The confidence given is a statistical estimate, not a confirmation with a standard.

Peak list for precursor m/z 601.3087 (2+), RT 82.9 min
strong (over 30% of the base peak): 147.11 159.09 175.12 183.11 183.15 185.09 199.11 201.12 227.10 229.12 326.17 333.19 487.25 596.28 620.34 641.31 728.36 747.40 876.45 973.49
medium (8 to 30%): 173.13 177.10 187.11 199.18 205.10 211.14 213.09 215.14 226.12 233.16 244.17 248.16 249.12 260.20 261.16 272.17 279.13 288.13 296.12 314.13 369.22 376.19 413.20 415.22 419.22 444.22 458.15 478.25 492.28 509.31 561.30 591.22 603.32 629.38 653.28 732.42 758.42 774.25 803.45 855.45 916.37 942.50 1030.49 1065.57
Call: IDPESVVEWK
Posterior probability: 99%
Modifications: none
Formula: C55H84N12O18
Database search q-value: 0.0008
Residues the ladder does not order: I1-D2, S5-V6, V7-E8
Ions assigned:
mz,ion
747.40,y_6
487.25,y_8²⁺
147.11,y_1
333.19,y_2
973.49,y_8
201.12,a_2
199.11,int(PE-CO)
227.10,int(PE)
876.45,y_7
229.12,b_2
159.09,immonium W
326.17,b_3
185.09,int(DP-CO)
641.31,b_6
413.20,int(PESV)
561.30,y_4
213.09,int(DP)
444.22,y_3-H2O
478.25,y_8-H2O²⁺
415.22,int(ESVV)
296.12,int(PES-H2O)
314.13,int(PES)
187.11,int(SV)

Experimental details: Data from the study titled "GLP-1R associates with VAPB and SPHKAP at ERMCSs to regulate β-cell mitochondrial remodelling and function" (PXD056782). Sample organism: Rattus norvegicus. The sample: material: beta cell line (insulinoma cells); extract: anti-FLAG co-immunoprecipitate, on-bead tryptic digest. The proteins underwent trypsin digestion. Fragmentation: HCD; instrument: Q Exactive.